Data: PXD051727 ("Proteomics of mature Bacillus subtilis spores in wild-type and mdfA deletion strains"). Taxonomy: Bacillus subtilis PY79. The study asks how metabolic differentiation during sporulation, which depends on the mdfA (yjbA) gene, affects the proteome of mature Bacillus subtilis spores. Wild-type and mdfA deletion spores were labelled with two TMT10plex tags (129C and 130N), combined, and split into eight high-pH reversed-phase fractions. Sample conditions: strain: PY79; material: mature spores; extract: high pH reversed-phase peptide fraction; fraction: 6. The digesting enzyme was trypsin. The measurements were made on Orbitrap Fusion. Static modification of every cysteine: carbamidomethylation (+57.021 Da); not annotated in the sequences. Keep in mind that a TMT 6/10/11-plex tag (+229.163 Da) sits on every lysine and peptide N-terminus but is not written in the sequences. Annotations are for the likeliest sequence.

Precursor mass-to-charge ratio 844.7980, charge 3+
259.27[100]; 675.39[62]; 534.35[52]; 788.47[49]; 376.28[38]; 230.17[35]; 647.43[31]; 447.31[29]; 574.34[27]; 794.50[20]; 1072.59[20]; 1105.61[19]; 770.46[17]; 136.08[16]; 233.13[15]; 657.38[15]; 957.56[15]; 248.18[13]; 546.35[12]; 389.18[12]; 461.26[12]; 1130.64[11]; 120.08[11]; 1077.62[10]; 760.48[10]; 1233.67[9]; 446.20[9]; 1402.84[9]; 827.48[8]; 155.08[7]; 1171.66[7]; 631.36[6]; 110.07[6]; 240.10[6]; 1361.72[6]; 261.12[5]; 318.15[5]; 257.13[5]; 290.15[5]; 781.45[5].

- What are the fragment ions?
  376.28 -> y1, 447.31 -> y2, 534.35 -> y3, 647.43 -> y4, 794.50 -> y5, 957.56 -> y6, 1072.59 -> y7, 1171.66 -> y8, 461.26 -> b3, 574.34 -> b4, 675.39 -> b5, 788.47 -> b6, 1105.61 -> b9, 1233.67 -> b10, 1361.72 -> b11, 657.38 -> b5-H2O, 770.46 -> b6-H2O, 827.48 -> b7-H2O, 546.35 -> a4, 760.48 -> a6, 1077.62 -> a9, 155.08 -> int(GP), 233.13 -> int(PY-CO), 257.13 -> int(QQ), 261.12 -> int(PY), 318.15 -> int(GPY), 389.18 -> int(PYQ), 446.20 -> int(GPYQ), 120.08 -> Imm-F, 136.08 -> Imm-Y, 230.17 -> intact tag

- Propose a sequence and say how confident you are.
  GSSLTLGPYQQVDYFLSAK
Est. probability: 99%

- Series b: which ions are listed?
  b3, b4, b5, b6, b9, b10 and b11.

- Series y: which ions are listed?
  y1, y2, y3, y4, y5, y6, y7 and y8.

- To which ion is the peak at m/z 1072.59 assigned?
  The identity of the m/z 1072.59 peak is y7: the last 7 residues (DYFLSAK), charge 1+.